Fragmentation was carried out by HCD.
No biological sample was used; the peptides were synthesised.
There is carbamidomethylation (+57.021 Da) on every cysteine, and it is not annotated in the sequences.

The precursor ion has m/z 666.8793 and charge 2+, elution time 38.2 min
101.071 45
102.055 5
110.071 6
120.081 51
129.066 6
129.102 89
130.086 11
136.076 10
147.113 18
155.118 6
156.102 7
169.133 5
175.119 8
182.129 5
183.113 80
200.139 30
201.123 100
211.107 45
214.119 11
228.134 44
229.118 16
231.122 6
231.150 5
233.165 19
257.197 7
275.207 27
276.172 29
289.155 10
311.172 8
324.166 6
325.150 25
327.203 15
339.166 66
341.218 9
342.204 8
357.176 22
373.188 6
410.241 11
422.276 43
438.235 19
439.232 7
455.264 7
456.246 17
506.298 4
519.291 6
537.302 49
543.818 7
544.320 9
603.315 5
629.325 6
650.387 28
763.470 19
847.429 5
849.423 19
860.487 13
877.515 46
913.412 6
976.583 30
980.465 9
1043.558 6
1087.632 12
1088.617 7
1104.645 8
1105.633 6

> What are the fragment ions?
- 147.113: y1
- 275.207: y2
- 422.276: y3
- 537.302: y4
- 650.387: y5
- 763.470: y6
- 877.515: y7
- 976.583: y8
- 1104.645: y9
- 229.118: b2
- 357.176: b3
- 456.246: b4
- 129.102: y1-H2O
- 130.086: y1-NH3
- 257.197: y2-H2O
- 519.291: y4-H2O
- 860.487: y7-NH3
- 543.818: y9-H2O^2
- 211.107: b2-H2O
- 339.166: b3-H2O
- 438.235: b4-H2O
- 102.055: a1
- 201.123: a2
- 200.139: internal VQ-CO
- 214.119: internal VN
- 228.134: internal VQ
- 276.172: internal FK
- 327.203: internal VQV
- 341.218: internal NLI
- 342.204: internal LID
- 455.264: internal QVNL
- 101.071: Q immonium
- 120.081: F immonium
- 544.320: y9-H2O^2 13C

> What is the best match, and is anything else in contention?
1. EVQVNLIDFKK: high, 99%